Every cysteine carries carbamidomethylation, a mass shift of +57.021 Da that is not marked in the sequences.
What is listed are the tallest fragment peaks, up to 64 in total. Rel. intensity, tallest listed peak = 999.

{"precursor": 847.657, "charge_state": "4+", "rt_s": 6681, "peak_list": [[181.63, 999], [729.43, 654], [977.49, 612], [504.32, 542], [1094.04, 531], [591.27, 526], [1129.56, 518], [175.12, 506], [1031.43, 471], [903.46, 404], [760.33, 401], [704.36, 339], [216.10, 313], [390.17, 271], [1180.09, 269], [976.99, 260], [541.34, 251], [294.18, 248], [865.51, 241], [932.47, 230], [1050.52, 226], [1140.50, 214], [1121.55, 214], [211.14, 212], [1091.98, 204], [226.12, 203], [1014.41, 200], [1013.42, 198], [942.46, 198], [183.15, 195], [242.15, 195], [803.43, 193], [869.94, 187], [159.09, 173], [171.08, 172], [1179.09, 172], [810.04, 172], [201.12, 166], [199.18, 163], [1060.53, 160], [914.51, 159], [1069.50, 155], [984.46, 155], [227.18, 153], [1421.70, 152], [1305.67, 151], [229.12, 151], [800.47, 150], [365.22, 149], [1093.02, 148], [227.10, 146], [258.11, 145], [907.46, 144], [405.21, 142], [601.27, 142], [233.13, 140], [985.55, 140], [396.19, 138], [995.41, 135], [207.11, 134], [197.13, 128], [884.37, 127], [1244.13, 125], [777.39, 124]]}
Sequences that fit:
- NTGSTSPDAAEVASFFPFHEYFANAPQPIFK	0.90
Chemical formula: C158H219N37O47
Share of listed intensity explained: 38%
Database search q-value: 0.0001
Measured neutral mass: 3386.599 Da
Order not shown by the fragments: N1-T2, G3-E11, P17-F22, P26-Q27, P28-I29, F30-K31
Peak assignments:
| m/z | ion |
|---|---|
| 216.10 | b2 |
| 258.11 | internal-DAA |
| 294.18 | y2 |
| 365.22 | y6^2 |
| 504.32 | y4 |
| 704.36 | y12-17^2 |
| 729.43 | y6 |
| 800.47 | y7 |
| 884.37 | b10-18 |
| 903.46 | y15^2 |
| 914.51 | y8 |
| 976.99 | y16^2 |
| 985.55 | y9 |
| 1013.42 | b11-18 |
| 1014.41 | b11-17 |
| 1031.43 | b11 |
| 1050.52 | y17^2 |
| 1094.04 | y18^2 |
| 1129.56 | y19^2 |
| 1179.09 | y20^2 |
Probable co-eluting peptide: GVLQQLQQQSQELQEVLGETER, charge 3, m/z 847.44; its peaks: y1 175.12, y3 405.21, y5 591.27, y7 803.43, y8 932.47, y9 1060.53

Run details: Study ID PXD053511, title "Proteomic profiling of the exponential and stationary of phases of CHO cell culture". This sample is of Cricetulus griseus origin. Sample details: strain: CHO-K1GS (non-antibody producing); material: cell pellet; medium: CD FortiCHO with 4 mM L-glutamine; treatment: cycloheximide before harvest; dose: 100 µg/ml for 5 min; time: 96 h (exponential phase). The protein sample was treated with trypsin for digestion. Precursors were fragmented using HCD; instrument: Orbitrap Eclipse.